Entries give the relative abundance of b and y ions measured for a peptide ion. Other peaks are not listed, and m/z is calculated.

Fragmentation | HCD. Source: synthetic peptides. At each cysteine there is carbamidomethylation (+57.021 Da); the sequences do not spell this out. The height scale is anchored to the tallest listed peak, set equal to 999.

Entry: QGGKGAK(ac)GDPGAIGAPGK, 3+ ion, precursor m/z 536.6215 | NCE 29
1) 147.113 | 100 = y1
2) 186.087 | 70 = b2
3) 204.134 | 50 = y2
4) 271.668 | 30 = y6++
5) 301.187 | 619 = y3
6) 335.188 | 10 = b7++
7) 372.224 | 60 = y4
8) 384.224 | 999 = y9++
9) 421.212 | 50 = b9++
10) 429.246 | 380 = y5
11) 441.738 | 10 = y10++
12) 498.249 | 70 = b11++
13) 499.262 | 260 = b6
14) 533.767 | 70 = b12++
15) 542.330 | 300 = y6
16) 590.309 | 10 = b13++
17) 613.367 | 150 = y7
18) 669.368 | 30 = b7
19) 670.388 | 300 = y8
20) 711.889 | 20 = y16++
21) 726.389 | 40 = b8
22) 740.399 | 80 = y17++
23) 767.441 | 629 = y9
24) 841.416 | 150 = b9
25) 882.468 | 20 = y10
26) 939.489 | 70 = y11
27) 1066.528 | 20 = b12

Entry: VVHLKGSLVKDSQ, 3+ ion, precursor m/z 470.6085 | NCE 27
1) 147.076 | 120 = y1
2) 199.144 | 240 = b2
3) 234.108 | 40 = y2
4) 288.653 | 20 = y5++
5) 289.195 | 30 = b5++
6) 317.705 | 10 = b6++
7) 336.203 | 190 = b3
8) 345.195 | 20 = y6++
9) 349.135 | 20 = y3
10) 361.221 | 40 = b7++
11) 417.763 | 60 = b8++
12) 449.287 | 50 = b4
13) 467.298 | 70 = b9++
14) 477.230 | 190 = y4
15) 481.269 | 70 = y9++
16) 531.345 | 10 = b10++
17) 537.811 | 170 = y10++
18) 576.299 | 220 = y5
19) 577.382 | 20 = b5
20) 606.341 | 999 = y11++
21) 632.375 | 60 = b12++
22) 634.404 | 20 = b6
23) 655.875 | 160 = y12++
24) 689.383 | 40 = y6
25) 721.436 | 20 = b7
26) 776.415 | 10 = y7
27) 833.436 | 70 = y8
28) 834.520 | 20 = b8
29) 933.588 | 10 = b9
30) 961.531 | 80 = y9
31) 1074.615 | 20 = y10

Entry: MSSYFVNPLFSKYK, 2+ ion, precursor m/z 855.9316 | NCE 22
1) 147.113 | 140 = y1
2) 306.112 | 180 = b3
3) 310.176 | 230 = y2
4) 469.175 | 110 = b4
5) 525.303 | 370 = y4
6) 616.244 | 150 = b5
7) 672.372 | 160 = y5
8) 703.379 | 240 = y11++
9) 715.312 | 200 = b6
10) 746.895 | 480 = y12++
11) 790.411 | 300 = y13++
12) 882.508 | 719 = y7
13) 996.551 | 999 = y8
14) 1095.620 | 549 = y9
15) 1186.560 | 100 = b10
16) 1242.688 | 490 = y10

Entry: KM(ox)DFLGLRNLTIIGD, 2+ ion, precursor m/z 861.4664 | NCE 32
1) 134.045 | 30 = y1
2) 191.066 | 90 = y2
3) 276.138 | 90 = b2
4) 304.150 | 230 = y3
5) 391.165 | 130 = b3
6) 417.234 | 40 = y4
7) 489.266 | 10 = b8++
8) 518.282 | 20 = y5
9) 538.233 | 40 = b4
10) 546.287 | 50 = b9++
11) 602.829 | 190 = b10++
12) 651.317 | 70 = b5
13) 653.353 | 919 = b11++
14) 709.895 | 999 = b12++
15) 766.437 | 390 = b13++
16) 794.948 | 100 = b14++
17) 821.423 | 70 = b7
18) 901.510 | 110 = y8
19) 977.524 | 30 = b8
20) 1014.594 | 60 = y9
21) 1071.616 | 330 = y10
22) 1091.567 | 40 = b9
23) 1184.700 | 170 = y11
24) 1204.651 | 50 = b10
25) 1305.698 | 90 = b11
26) 1331.768 | 180 = y12
27) 1418.782 | 160 = b12
28) 1446.795 | 220 = y13
29) 1593.830 | 50 = y14

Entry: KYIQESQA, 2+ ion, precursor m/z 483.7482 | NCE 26
1) 218.114 | 260 = y2
2) 267.158 | 110 = b4++
3) 292.166 | 130 = b2
4) 305.146 | 210 = y3
5) 331.679 | 200 = b5++
6) 375.195 | 210 = b6++
7) 405.250 | 929 = b3
8) 434.188 | 130 = y4
9) 533.308 | 529 = b4
10) 562.247 | 160 = y5
11) 662.351 | 999 = b5
12) 749.383 | 799 = b6
13) 877.441 | 450 = b7

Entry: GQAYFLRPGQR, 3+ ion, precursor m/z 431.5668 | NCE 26
1) 175.119 | 40 = y1
2) 186.087 | 190 = b2
3) 257.124 | 40 = b3
4) 307.180 | 20 = y5++
5) 363.722 | 80 = y6++
6) 437.256 | 200 = y7++
7) 457.252 | 80 = y4
8) 518.788 | 330 = y8++
9) 554.307 | 999 = y9++
10) 933.494 | 10 = b8

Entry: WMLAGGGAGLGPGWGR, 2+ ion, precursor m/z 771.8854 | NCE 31
1) 175.119 | 30 = y1
2) 232.140 | 130 = y2
3) 318.127 | 699 = b2
4) 418.220 | 30 = y3
5) 431.211 | 250 = b3
6) 475.241 | 20 = y4
7) 502.248 | 30 = b4
8) 521.265 | 10 = y12++
9) 556.783 | 10 = y13++
10) 559.270 | 20 = b5
11) 572.294 | 180 = y5
12) 613.325 | 30 = y14++
13) 616.291 | 10 = b6
14) 629.315 | 410 = y6
15) 742.399 | 80 = y7
16) 744.350 | 10 = b8
17) 799.421 | 330 = y8
18) 801.371 | 20 = b9
19) 870.458 | 120 = y9
20) 927.480 | 170 = y10
21) 984.501 | 300 = y11
22) 1041.522 | 999 = y12
23) 1112.560 | 819 = y13
24) 1225.644 | 619 = y14
25) 1356.684 | 90 = y15

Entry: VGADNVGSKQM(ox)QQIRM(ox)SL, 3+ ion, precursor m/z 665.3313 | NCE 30
1) 132.102 | 208 = y1
2) 157.097 | 500 = b2
3) 219.134 | 83 = y2
4) 228.134 | 166 = b3
5) 343.161 | 208 = b4
6) 457.204 | 125 = b5
7) 522.270 | 125 = y4
8) 556.273 | 125 = b6
9) 635.354 | 166 = y5
10) 647.834 | 83 = y10++
11) 691.350 | 166 = y11++
12) 719.861 | 999 = y12++
13) 763.413 | 125 = y6
14) 769.395 | 250 = y13++
15) 826.416 | 291 = y14++
16) 883.930 | 416 = y15++
17) 891.472 | 166 = y7
18) 919.448 | 208 = y16++
19) 947.959 | 541 = y17++

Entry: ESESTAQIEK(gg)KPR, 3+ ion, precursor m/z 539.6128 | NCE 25
1) 217.082 | 60 = b2
2) 272.172 | 30 = y2
3) 321.706 | 30 = y4++
4) 386.227 | 40 = y5++
5) 442.769 | 70 = y6++
6) 506.799 | 140 = y7++
7) 542.317 | 569 = y8++
8) 592.841 | 569 = y9++
9) 636.357 | 999 = y10++
10) 642.405 | 20 = y4
11) 700.878 | 370 = y11++
12) 744.394 | 120 = y12++
13) 771.447 | 20 = y5
14) 884.531 | 20 = y6